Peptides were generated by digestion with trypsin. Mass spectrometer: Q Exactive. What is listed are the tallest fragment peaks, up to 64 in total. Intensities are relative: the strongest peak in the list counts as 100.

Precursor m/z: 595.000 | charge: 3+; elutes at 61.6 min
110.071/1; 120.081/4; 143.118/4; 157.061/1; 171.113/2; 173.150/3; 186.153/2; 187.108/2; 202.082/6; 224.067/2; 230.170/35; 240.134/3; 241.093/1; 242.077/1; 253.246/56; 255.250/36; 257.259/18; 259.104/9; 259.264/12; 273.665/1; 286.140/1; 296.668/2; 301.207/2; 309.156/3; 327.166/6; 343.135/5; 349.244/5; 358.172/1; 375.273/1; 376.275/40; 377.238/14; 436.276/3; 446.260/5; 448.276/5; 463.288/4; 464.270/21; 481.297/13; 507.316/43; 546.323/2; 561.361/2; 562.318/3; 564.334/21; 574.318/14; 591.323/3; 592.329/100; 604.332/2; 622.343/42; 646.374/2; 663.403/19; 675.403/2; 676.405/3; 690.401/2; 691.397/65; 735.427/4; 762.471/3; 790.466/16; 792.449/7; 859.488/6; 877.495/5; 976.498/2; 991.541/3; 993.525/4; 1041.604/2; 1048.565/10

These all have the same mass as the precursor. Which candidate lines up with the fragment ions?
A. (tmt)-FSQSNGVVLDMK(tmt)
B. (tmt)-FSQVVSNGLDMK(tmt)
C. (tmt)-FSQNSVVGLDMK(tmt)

Selected: B, (tmt)-FSQVVSNGLDMK(tmt).

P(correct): 99%
Peaks accounted for: 592.329 b3 | 691.397 b4 | 507.316 y2 | 622.343 y3 | 376.275 y1 | 230.170 tag ion | 564.334 a3 | 464.270 b2 | 663.403 a4 | 790.466 b5 | 574.318 b3-H2O | 377.238 b1 | 1048.565 b8 | 259.104 internal-SNG | 792.449 y5 | 202.082 internal-SN | 859.488 b6-H2O | 446.260 b2-H2O | 877.495 b6 | 349.244 a1 | 993.525 y7 | 735.427 y4 | 143.118 internal-GL-CO | 120.081 F immonium | 762.471 a5 | 991.541 b7 | 436.276 a2 | 604.332 y3-H2O | 976.498 y7-NH3 | 171.113 internal-GL | 187.108 internal-VS | 358.172 internal-VSNG | 286.140 internal-GLD | 241.093 internal-SNG-H2O